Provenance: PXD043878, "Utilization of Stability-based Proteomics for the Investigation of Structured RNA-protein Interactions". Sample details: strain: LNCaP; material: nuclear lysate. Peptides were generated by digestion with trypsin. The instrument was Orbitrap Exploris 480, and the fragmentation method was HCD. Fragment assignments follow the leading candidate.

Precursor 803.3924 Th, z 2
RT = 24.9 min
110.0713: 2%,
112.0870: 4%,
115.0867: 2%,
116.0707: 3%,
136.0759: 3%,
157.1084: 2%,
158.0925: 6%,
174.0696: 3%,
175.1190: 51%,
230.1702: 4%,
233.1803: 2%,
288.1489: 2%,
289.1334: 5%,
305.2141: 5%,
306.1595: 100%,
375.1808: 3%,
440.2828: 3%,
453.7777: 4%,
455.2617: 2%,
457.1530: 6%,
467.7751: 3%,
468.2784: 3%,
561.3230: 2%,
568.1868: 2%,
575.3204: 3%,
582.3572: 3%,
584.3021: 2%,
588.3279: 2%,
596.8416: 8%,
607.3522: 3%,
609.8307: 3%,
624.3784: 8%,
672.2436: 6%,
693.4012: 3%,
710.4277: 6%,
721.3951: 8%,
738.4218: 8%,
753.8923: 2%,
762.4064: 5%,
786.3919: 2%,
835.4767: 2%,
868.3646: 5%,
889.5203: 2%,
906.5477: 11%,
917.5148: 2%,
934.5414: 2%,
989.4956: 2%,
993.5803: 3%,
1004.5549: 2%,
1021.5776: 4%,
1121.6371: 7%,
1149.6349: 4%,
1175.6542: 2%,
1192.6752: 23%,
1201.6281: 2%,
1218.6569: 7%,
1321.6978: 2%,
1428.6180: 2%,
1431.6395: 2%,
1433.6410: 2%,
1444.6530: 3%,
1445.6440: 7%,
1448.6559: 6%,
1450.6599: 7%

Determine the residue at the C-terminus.
R, arginine.

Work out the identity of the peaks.
imm. R-NH3 = 112.0870 | imm. Y = 136.0759 | y1-H2O = 157.1084 | y1-NH3 = 158.0925 | y1 = 175.1190 | y2-H2O = 288.1489 | y2-NH3 = 289.1334 | cleaved tag = 305.2141 | y2 = 306.1595 | a1 = 440.2828 | y3 = 457.1530 | b5^2 = 467.7751 | b1 = 468.2784 | y4-NH3 = 568.1868 | b7^2 = 575.3204 | b2-NH3 = 607.3522 | b2 = 624.3784 | y5 = 672.2436 | a3 = 710.4277 | b3-NH3 = 721.3951 | b3 = 738.4218 | b4 = 835.4767 | y7 = 868.3646 | a5 = 906.5477 | b5-NH3 = 917.5148 | b5 = 934.5414 | a6 = 993.5803 | b6-NH3 = 1004.5549 | b6 = 1021.5776 | a7 = 1121.6371 | b7 = 1149.6349

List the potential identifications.
(+304.21)-YRNPVSQC(+47.98)MR
Estimated probability: 0.90

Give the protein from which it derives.
TAR DNA-binding protein 43 (TARDBP, Q13148), residues 43 to 52.

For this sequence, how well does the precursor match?
Calculation gives m/z 803.3935, hence an error of -1.3 ppm.

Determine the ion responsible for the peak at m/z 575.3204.
The peak at m/z 575.3204 belongs to b7^2, i.e. the first 7 residues (YRNPVSQ), charge 2+.

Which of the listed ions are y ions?
y1, y2, y3, y5 and y7.